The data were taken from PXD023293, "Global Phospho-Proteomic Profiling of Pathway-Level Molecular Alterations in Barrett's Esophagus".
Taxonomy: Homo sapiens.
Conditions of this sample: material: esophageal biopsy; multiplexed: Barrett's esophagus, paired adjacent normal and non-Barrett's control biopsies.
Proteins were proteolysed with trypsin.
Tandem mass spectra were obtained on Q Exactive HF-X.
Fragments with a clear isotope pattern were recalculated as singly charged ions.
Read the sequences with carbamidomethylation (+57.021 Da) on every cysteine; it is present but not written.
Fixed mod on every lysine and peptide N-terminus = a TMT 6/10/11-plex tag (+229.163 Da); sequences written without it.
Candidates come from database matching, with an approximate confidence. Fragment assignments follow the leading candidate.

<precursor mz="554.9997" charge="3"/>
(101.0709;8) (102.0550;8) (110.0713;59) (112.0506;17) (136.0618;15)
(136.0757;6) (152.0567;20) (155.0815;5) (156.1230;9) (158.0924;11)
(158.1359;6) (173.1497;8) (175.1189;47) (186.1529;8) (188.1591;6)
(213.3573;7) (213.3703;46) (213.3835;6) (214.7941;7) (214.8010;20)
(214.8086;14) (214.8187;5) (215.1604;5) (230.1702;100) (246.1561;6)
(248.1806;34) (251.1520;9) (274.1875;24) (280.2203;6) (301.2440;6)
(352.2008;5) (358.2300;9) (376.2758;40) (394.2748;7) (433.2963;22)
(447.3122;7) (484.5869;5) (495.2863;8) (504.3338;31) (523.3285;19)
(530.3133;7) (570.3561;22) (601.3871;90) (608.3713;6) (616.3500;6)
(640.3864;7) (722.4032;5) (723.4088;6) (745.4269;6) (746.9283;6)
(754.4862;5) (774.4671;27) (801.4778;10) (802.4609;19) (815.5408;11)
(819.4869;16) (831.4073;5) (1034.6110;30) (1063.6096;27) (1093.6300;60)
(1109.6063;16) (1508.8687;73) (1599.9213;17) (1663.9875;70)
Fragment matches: E immonium = 102.0550, H immonium = 110.0713, Y immonium = 136.0757, whole tag = 230.1702, y1 = 376.2758, y2 = 433.2963, y3 = 570.3561, b3 = 815.5408, b5 = 1093.6300
Suggested sequence: KVEYDHGK
Assignment confidence: 0.85
Modifications: only the fixed ones; Elemental formula: C67[13C]12H126N15[15N]3O20; Monoisotopic mass: 1661.9709 Da; Mass error: +3.8 ppm; Intensity explained: 27%; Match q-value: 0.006; Protein match: CD109 antigen (CD109, Q6YHK3); Species: Homo sapiens; Stretches of unproven order: K1-E3, Y4-D5